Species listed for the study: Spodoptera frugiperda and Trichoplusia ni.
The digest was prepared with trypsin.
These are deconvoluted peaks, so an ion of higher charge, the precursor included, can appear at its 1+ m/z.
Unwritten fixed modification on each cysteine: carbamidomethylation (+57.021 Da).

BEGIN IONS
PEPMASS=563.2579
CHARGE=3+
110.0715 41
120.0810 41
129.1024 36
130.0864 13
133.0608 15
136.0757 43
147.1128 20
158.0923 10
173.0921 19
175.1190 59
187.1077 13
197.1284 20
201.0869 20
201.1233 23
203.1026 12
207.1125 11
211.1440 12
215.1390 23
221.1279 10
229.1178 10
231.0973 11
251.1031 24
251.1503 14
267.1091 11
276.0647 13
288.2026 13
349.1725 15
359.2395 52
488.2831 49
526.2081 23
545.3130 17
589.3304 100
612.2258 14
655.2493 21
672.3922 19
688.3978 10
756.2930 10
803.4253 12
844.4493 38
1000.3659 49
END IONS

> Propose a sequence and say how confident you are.
DCLHETEDVTEALR
Probability correct: 99%
Alternative assignments: none

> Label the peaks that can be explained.
imm H 110.07, y1-NH3 158.09, EA-CO internal 173.09, y1 175.12, EA internal 201.09, VT internal 201.12, ET-CO internal 203.10, ET internal 231.10, LH internal 251.15, HE internal 267.11, b2 276.06, y2 288.20, y3 359.24, y4 488.28, b4 526.21, y5 589.33, b5 655.25, y6 688.40, b6 756.29, y7 803.43, b8 1000.37

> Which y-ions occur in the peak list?
y1, y2, y3, y4, y5, y6 and y7.